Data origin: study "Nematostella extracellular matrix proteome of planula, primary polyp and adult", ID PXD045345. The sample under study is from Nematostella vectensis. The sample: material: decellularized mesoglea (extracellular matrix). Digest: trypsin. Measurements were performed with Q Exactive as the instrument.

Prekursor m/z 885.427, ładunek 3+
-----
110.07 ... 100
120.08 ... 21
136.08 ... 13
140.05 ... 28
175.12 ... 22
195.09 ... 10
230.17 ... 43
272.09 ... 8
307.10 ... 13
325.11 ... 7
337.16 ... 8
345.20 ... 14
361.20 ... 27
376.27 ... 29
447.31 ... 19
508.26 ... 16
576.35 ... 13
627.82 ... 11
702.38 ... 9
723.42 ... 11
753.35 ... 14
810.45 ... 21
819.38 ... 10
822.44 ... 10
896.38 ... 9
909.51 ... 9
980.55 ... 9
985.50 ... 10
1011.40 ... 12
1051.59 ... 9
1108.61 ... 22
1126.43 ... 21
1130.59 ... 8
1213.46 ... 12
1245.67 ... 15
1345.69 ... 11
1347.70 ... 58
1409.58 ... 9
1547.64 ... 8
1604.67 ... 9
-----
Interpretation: [+229.1629]-YDGSEDDDSPVHGAAVSFEAK[+229.1629] 99%
Chemical formula: C109[13C]8H174N26[15N]2O42
Monoisotopic mass: 2653.2549 Da
Matched intensity: 62%
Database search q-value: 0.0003
Neutral mass: 2653.259 Da
Residues the ladder does not order: Y1-D2, G3-D6, P10-V11
Peak labels:
* 376.27 = y1
* 447.31 = y2
* 576.35 = y3
* 723.42 = y4
* 810.45 = y5
* 909.51 = y6
* 980.55 = y7
* 1051.59 = y8
* 1108.61 = y9
* 1245.67 = y10
* 822.44 = y14^2
* 508.26 = b2
* 896.38 = b6
* 1011.40 = b7
* 1126.43 = b8
* 1213.46 = b9
* 1409.58 = b11
* 195.09 = HG internal
* 337.16 = HGAA internal
* 110.07 = immonium H
* 120.08 = immonium F
* 136.08 = immonium Y
* 230.17 = whole tag